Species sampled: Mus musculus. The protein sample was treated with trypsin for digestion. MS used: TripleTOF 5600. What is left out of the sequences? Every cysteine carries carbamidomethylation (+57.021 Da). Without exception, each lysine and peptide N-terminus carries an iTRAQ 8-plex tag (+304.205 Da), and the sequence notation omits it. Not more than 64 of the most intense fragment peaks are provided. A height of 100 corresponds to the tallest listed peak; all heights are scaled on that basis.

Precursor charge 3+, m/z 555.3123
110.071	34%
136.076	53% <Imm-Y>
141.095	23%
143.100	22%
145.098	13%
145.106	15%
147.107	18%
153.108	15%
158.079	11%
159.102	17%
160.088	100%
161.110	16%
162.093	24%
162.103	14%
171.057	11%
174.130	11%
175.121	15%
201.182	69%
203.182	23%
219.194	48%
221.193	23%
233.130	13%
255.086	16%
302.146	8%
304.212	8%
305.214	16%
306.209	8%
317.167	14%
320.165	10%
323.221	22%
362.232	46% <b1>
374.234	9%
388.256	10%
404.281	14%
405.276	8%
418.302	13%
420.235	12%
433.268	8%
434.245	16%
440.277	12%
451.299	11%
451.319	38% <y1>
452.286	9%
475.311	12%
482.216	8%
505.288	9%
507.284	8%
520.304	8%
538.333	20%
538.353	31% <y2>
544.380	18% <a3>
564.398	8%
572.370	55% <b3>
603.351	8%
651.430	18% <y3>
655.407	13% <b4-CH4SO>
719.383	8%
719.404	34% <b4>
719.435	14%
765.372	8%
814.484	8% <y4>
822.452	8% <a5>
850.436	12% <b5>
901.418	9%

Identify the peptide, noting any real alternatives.
1. GPLM[Oxidation]MYISK | 95%

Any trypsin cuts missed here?
Count: 0.

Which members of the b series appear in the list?
b1, b3, b4 and b5.

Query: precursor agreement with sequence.
The calculated m/z comes out at 555.3172, for an error of -8.9 ppm.